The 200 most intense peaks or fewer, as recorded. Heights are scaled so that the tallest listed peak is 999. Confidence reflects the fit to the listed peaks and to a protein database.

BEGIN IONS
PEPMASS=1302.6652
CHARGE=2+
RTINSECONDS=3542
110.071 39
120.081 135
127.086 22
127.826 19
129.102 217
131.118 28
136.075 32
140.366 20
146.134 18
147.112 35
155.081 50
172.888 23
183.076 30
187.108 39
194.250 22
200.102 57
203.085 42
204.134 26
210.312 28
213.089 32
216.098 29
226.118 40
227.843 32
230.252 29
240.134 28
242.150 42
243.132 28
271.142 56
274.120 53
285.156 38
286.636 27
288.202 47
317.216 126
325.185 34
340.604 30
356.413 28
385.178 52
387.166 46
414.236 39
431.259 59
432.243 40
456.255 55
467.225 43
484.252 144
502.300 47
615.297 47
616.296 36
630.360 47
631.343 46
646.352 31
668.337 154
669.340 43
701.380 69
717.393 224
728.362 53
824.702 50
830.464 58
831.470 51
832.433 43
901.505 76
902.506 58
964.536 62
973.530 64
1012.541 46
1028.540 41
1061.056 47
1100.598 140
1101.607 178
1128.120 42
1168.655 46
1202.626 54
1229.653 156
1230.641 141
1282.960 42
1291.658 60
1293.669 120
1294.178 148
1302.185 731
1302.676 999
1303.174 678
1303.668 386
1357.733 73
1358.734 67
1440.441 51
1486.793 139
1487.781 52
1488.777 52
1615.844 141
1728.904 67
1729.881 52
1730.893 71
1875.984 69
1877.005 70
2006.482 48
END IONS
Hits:
* AQANVMLFLEEKEQAALSQANGIK picked at isotope +1 (probable)
Modified residues: none | Measured neutral mass: 2603.316 Da (M+1 peak) | Residues whose order the peaks leave open: A1-Q2, Q14-A15, G22-I23
Assignments:
immonium F	120.081
y1-H2O	129.102
y1	147.112
b2-NH3	183.076
b2	200.102
SQ internal	216.098
LE internal	243.132
b3	271.142
ANV internal	285.156
y3	317.216
b4	385.178
y4-NH3	414.236
y4	431.259
a5	456.255
b5-NH3	467.225
b5	484.252
y5	502.300
b6	615.297
b6 isotope	616.296
y6	630.360
y7	717.393
b7	728.362
y8	830.464
y8 isotope	831.470
y9	901.505
y9 isotope	902.506
y11	1100.598
y11 isotope	1101.607
y22²⁺	1202.626
y12	1229.653
prec-NH3²⁺	1293.669
prec-NH3²⁺ isotope	1294.178
y13	1357.733
y13 isotope	1358.734
y14	1486.793
y15	1615.844
y16	1728.904
y17	1875.984

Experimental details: organism=Homo sapiens. Protease for the digest: trypsin. The fragments were produced by HCD.